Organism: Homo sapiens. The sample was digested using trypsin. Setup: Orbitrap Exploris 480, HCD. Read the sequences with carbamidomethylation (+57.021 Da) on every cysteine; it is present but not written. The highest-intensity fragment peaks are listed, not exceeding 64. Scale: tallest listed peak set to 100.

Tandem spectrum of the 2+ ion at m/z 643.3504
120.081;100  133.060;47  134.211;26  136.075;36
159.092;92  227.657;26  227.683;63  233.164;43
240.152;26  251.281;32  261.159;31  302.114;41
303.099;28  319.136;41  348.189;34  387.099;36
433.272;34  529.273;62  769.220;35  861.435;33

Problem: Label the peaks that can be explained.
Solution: [(133.06, "y(1) +N"), (319.14, "y(2) +W"), (529.27, "y(4) +PL"), (261.16, "b(2) +LF"), (348.19, "b(3) +S"), (302.11, "y(2)-NH3"), (233.16, "a(2)"), (120.08, "immonium F"), (159.09, "immonium W")]

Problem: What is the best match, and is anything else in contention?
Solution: {"LFSLPAQPLWN": "near certain, 99%"}